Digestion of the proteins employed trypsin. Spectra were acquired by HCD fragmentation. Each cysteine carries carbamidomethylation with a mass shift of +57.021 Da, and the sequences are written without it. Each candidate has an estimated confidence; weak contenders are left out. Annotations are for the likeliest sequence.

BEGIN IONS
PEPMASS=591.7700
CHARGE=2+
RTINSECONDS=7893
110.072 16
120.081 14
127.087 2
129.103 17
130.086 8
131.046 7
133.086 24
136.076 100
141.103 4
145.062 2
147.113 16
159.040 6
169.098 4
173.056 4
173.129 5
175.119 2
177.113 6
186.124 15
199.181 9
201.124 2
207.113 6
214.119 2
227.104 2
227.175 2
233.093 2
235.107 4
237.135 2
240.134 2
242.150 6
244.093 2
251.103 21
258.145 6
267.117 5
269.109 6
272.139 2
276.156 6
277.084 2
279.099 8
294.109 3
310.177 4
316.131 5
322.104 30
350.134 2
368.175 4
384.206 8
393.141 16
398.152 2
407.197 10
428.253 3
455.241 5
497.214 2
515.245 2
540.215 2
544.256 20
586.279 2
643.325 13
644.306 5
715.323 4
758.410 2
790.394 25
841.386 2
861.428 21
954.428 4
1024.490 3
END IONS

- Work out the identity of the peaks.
  147.113 is y1 +K | 276.156 is y2 +E | 407.197 is y3 +M | 544.256 is y4 +H | 643.325 is y5 +V | 790.394 is y6 +F | 861.428 is y7 +A | 1024.490 is y8 +Y | 159.040 is b1 +[+43.0058]-D | 322.104 is b2 +Y | 393.141 is b3 +A | 540.215 is b4 +F | 129.103 is y1-H2O | 130.086 is y1-NH3 | 258.145 is y2-H2O | 131.046 is a1 | 294.109 is a2 | 207.113 is int. YA-CO | 235.107 is int. YA | 237.135 is int. VH | 269.109 is int. HM | 368.175 is int. VHM | 384.206 is int. FVH | 398.152 is int. HME | 455.241 is int. AFVH | 515.245 is int. FVHM | 110.072 is H immonium | 120.081 is F immonium | 136.076 is Y immonium

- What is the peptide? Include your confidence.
  [+43.0058]-DYAFVHMEK
Probability: 99%
Alternatives: -